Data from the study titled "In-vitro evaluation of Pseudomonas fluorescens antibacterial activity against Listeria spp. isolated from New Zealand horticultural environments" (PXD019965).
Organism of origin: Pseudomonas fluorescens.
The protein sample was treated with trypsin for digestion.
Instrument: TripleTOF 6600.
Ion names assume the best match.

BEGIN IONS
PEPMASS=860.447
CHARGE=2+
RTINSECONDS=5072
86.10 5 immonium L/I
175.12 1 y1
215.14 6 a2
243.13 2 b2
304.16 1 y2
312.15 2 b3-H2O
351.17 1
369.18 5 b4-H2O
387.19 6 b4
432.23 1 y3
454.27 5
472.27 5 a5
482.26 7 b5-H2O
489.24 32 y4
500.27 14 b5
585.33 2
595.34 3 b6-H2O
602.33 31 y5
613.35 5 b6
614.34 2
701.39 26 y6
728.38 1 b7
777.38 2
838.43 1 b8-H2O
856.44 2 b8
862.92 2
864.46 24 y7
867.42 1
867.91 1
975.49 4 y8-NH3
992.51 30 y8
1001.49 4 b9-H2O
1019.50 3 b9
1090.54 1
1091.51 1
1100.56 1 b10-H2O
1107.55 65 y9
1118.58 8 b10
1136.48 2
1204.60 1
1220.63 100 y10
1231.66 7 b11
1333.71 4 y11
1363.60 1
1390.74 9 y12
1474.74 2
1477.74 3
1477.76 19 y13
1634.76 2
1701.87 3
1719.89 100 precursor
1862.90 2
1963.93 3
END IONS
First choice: EISGILDQYVIGQER, 0.99
Modifications: none | Theoretical neutral mass: 1718.8839 Da | Intensity explained: 93% | Cleavages seen: 13 of 14 | From protein: ATP-dependent Clp protease ATP-binding subunit ClpX (clpX, Q3K9X0) | Protein positions: 70-84 | Protein's organism: Pseudomonas fluorescens | Neutral mass: 1718.879 Da | Stretches of unproven order: E1-I2